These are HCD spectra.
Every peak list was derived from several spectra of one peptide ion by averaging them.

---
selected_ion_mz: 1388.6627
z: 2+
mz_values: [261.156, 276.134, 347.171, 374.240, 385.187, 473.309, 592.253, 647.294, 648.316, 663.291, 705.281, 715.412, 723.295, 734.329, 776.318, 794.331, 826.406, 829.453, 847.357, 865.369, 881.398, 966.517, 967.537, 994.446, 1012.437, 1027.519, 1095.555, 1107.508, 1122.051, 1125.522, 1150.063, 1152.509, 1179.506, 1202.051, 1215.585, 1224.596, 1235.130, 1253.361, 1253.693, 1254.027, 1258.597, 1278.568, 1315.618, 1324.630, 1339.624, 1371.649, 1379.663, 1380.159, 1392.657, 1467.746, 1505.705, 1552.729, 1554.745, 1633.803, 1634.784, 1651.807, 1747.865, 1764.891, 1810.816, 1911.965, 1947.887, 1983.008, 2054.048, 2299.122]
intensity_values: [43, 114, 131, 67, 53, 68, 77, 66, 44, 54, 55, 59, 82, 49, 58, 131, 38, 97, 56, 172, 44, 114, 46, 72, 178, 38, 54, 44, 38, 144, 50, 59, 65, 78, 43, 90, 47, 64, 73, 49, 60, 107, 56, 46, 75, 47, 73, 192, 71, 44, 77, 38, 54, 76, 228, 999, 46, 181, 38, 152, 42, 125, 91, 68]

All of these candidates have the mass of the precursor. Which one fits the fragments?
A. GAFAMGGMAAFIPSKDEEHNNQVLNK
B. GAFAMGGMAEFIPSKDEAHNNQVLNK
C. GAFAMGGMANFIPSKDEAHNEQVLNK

Select A (GAFAMGGMAAFIPSKDEEHNNQVLNK).

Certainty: 0.99
Fragment assignments:
y2 261.156
y3 374.240
y4 473.309
y6 715.412
y7 829.453
y8 966.517
y9 1095.555
y10 1224.596
y11 1339.624
y13 1554.745
y14 1651.807
y14++ 826.406
y15 1764.891
y16 1911.965
y17 1983.008
y18 2054.048
y18++ 1027.519
y21 2299.122
y21++ 1150.063
y22++ 1215.585
y24++ 1324.630
b3 276.134
b4 347.171
b7 592.253
b8 723.295
b9 794.331
b10 865.369
b11 1012.437
b12 1125.522
b16 1552.729
b18 1810.816
b19 1947.887
b22++ 1152.509
b23++ 1202.051
b24++ 1258.597
b25++ 1315.618
y14-H2O 1633.803
y14-NH3 1634.784
y15-NH3 1747.865
b8-H2O 705.281
b9-H2O 776.318
b10-H2O 847.357
b12-H2O 1107.508
precursor-H2O++ 1379.663
precursor-NH3++ 1380.159